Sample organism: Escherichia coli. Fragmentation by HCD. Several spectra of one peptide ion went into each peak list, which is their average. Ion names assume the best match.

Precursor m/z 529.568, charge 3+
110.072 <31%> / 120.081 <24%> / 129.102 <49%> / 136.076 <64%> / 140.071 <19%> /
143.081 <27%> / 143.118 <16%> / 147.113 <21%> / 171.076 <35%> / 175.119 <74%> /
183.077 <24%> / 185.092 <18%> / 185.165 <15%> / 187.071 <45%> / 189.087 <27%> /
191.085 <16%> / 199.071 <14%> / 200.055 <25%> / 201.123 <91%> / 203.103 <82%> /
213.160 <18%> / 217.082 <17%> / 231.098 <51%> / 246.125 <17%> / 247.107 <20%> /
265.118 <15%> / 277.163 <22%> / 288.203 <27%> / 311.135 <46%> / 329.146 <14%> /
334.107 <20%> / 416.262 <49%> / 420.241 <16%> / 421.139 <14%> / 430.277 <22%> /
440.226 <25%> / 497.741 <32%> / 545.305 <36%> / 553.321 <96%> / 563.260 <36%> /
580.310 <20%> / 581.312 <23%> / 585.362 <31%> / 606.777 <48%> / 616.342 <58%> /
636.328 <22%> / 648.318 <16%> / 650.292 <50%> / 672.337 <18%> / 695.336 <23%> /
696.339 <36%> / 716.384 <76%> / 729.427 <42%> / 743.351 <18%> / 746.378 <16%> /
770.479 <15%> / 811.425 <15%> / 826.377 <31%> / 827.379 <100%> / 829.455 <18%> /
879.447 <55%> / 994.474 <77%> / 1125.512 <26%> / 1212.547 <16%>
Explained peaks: 110.072 is imm. H, 136.076 is imm. Y, 175.119 is y1, 187.071 is b2, 277.163 is y4 2+, 288.203 is y2, 334.107 is int SMD, 416.262 is y3, 421.139 is int SSMD, 440.226 is y6 2+, 497.741 is y7 2+, 553.321 is y4, 563.260 is y8 2+, 606.777 is y9 2+, 650.292 is y10 2+, 716.384 is y5, 879.447 is y6, 994.474 is y7, 1125.512 is y8, 1212.547 is y9
ID: AN[Deamidated]TSSMDYYHQLR
Confidence: 99%
Next best: none
Mods: deamidation on N2; Chemical formula: C67H99N19O24S; Bond coverage: 11 of 12; From protein: Bifunctional aspartokinase/homoserine dehydrogenase 1 (thrA, P00561); Location: 581-593; Species: Escherichia coli